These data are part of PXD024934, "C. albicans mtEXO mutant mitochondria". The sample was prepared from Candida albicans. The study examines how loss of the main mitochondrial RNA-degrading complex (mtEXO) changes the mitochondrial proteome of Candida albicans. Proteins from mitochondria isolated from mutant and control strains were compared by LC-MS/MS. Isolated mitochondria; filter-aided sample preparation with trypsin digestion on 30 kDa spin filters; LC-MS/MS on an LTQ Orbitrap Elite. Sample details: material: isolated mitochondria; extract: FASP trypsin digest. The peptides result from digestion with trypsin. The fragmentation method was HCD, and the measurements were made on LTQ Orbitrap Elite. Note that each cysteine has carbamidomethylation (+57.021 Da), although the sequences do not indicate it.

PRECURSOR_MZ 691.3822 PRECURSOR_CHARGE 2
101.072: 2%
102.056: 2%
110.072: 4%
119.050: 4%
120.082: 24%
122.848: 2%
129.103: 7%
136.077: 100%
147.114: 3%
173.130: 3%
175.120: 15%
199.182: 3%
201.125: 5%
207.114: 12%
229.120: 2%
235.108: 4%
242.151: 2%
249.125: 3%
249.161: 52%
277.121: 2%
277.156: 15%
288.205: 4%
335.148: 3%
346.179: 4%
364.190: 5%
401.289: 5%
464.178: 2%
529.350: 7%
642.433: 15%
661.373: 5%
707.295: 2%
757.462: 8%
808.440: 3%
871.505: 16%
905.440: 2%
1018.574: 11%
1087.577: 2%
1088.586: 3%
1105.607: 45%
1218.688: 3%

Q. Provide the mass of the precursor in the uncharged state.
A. Evaluating 2 × (m/z − 1.00728) gives 1380.750 Da.

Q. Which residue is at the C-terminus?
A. The residue is arginine (R).

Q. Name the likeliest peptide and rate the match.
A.
* YLSFNDLQLLR | 0.99

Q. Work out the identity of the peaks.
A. 101.072: imm. Q, 120.082: imm. F, 136.077: imm. Y, 173.130: internal LS-CO, 175.120: y1+, 201.125: internal LS, 207.114: internal SF-CO, 229.120: internal DL, 235.108: internal SF, 242.151: internal LQ, 249.161: a2+, 277.156: b2+, 288.205: y2+, 346.179: b3-H2O+, 364.190: b3+, 401.289: y3+, 464.178: internal SFND, 529.350: y4+, 642.433: y5+, 757.462: y6+, 871.505: y7+, 1018.574: y8+, 1088.586: y9-NH3+, 1105.607: y9+, 1218.688: y10+

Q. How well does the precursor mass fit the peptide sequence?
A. The expected m/z is 691.3774, making the error +7.0 ppm.

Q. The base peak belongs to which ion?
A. At m/z 136.077 the ion is imm. Y, which denotes the immonium ion of tyrosine.

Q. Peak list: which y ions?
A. y1, y2, y3, y4, y5, y6, y7, y8, y9 and y10.

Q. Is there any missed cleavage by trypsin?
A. Zero.